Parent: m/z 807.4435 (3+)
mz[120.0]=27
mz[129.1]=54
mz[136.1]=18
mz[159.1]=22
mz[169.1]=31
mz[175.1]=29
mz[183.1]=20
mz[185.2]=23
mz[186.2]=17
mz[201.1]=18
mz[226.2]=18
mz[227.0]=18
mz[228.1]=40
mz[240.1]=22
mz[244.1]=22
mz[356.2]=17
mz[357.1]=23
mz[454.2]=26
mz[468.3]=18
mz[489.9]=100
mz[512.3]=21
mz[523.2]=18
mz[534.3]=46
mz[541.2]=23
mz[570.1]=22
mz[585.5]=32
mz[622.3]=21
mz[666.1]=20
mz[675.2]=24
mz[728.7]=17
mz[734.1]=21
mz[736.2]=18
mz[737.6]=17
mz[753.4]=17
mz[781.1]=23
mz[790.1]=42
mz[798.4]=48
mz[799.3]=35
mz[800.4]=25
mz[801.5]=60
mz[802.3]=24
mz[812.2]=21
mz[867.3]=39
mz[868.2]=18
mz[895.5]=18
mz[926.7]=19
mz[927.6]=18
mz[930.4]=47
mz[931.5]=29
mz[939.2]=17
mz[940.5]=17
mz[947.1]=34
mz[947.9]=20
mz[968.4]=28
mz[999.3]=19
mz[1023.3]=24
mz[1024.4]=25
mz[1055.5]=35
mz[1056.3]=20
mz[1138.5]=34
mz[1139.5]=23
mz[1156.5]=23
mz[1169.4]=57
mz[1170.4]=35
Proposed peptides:
1. RVPTEGLATAAAIPAAPAAATPTSSK (prob. 85%)
PTMs: none | Calculated monoisotopic mass: 2419.3071 Da | Error: +0.7 ppm | Matched intensity: 32% | Backbone bonds with an ion: 7 of 25 | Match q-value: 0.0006 | Stretches of unproven order: R1-T4, E5-L7, A8-A11, P17-K26
Fragment ions: 129.1 [a1 or y1-H2O] | 228.1 [a2] | 454.2 [b4] | 534.3 [b11++] | 585.5 [y13++] | 622.3 [b6-H2O] | 675.2 [b14++] | 736.2 [b7-NH3] | 753.4 [b7] | 801.5 [precursor-H2O+++] | 930.4 [y10] | 931.5 [y10 13C] | 1138.5 [b12] | 1139.5 [b12 13C] | 1169.4 [y13] | 1170.4 [y13 13C]

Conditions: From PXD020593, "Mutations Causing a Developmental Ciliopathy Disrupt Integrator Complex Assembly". The study covers Drosophila melanogaster and Homo sapiens. Sample conditions: strain: S2. enzyme=trypsin. The instrument in this experiment was Orbitrap Fusion. Fragment m/z values are accurate only to about 0.5.